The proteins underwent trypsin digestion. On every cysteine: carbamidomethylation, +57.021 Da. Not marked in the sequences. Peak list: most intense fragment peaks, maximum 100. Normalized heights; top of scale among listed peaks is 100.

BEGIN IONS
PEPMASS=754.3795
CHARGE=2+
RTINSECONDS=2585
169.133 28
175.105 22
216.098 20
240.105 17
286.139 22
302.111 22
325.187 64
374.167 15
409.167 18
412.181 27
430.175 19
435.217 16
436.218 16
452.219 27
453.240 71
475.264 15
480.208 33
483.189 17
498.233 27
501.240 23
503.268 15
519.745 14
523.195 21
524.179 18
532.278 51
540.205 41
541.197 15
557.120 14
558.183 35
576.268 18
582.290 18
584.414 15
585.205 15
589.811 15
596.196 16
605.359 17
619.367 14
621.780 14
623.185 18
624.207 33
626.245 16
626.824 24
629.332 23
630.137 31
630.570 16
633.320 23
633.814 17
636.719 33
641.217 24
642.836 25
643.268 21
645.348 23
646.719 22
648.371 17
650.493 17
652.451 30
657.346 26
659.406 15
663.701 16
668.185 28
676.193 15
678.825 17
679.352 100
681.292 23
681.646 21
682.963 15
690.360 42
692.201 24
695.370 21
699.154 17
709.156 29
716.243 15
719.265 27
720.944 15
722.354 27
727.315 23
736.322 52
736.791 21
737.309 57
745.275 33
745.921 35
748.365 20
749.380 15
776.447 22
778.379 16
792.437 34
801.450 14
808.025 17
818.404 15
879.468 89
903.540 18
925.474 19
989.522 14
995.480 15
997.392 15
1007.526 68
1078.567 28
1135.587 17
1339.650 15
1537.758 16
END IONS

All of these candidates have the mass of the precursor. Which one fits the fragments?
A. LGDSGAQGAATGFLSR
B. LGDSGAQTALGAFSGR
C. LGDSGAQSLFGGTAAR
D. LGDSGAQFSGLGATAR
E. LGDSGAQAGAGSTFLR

Option C: LGDSGAQSLFGGTAAR. Ion types: b and y; matched: 5 for A, 5 for B, 9 for C, 6 for D and 5 for E.

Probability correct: 0.99
Fragment matches: 286.139 -> b3, 412.181 -> b5-18, 475.264 -> y5, 532.278 -> y6, 679.352 -> y7, 792.437 -> y8, 879.468 -> y9, 989.522 -> y10-18, 1007.526 -> y10, 1078.567 -> y11, 1135.587 -> y12